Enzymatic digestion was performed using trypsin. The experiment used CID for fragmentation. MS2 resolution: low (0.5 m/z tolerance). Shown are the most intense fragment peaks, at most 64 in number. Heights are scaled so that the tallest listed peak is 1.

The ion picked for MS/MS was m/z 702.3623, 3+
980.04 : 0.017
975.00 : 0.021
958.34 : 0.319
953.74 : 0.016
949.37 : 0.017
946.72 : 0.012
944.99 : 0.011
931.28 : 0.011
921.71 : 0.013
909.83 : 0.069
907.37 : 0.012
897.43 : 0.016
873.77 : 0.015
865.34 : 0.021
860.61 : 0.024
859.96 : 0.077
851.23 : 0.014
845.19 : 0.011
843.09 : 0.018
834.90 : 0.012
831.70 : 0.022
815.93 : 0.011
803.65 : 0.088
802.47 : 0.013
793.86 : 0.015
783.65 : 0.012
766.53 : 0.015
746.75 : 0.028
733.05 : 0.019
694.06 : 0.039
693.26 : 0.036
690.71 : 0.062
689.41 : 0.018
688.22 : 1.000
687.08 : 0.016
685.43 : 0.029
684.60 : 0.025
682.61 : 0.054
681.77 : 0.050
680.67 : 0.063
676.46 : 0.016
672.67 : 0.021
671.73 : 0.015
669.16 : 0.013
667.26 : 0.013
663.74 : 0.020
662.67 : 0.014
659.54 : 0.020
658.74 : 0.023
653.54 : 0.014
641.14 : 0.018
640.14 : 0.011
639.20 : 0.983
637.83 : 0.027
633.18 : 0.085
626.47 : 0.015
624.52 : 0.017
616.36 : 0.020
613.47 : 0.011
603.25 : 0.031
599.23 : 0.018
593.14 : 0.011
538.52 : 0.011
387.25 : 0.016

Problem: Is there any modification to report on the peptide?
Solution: Yes, report carbamylation on the N-terminus.

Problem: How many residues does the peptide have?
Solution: Its length is 18 residues.

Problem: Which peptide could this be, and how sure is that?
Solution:
  (carb)-FPVLNTSIDDKTDEVIQK 85%

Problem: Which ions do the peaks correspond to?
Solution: 616.36 -> y5, 633.18 -> y17-H2O^3+, 639.20 -> y17^3+, 688.22 -> b12^2+, 803.65 -> y14^2+, 958.34 -> y17^2+

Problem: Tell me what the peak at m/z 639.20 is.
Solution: What appears at m/z 639.20 is y17^3+, namely the last 17 residues (PVLNTSIDDKTDEVIQK), charge 3+.

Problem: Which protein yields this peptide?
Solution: Dihydrolipoyllysine-residue acetyltransferase component of pyruvate dehydrogenase complex (pdhC, P21883), residues 284 to 301.

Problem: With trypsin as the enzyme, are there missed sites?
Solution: The enzyme failed to cut after K11, giving a count of 1.

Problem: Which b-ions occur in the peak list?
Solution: b12.